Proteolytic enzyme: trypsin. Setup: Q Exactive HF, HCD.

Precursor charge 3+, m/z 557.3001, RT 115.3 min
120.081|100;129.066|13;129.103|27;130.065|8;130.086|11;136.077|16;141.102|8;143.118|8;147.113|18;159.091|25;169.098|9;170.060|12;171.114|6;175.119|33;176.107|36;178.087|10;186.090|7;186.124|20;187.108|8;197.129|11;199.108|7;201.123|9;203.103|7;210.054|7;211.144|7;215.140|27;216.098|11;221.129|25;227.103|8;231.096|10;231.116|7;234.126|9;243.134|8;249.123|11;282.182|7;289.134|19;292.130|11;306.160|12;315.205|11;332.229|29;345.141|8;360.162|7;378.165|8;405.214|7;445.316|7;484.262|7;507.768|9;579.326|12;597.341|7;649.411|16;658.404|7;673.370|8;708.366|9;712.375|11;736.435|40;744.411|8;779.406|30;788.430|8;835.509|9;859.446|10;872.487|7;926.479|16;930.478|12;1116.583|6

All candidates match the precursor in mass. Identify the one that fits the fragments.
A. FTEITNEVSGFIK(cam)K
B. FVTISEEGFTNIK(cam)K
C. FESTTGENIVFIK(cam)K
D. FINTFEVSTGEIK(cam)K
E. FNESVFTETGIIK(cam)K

Answer: A
b and y ions matched to peaks: 8 for A, 4 for B, 3 for C, 3 for D and 3 for E.

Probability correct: 0.90
Explained peaks:
120.081 → immonium F
129.103 → y1-H2O
130.086 → y1-NH3
147.113 → y1
221.129 → a2
231.116 → b2-H2O
249.123 → b2
292.130 → int(SGF)
315.205 → y2-NH3
332.229 → y2
345.141 → int(TNE)
360.162 → b3-H2O
378.165 → b3
405.214 → int(SGFI)
445.316 → y3
649.411 → y5
736.435 → y6
835.509 → y7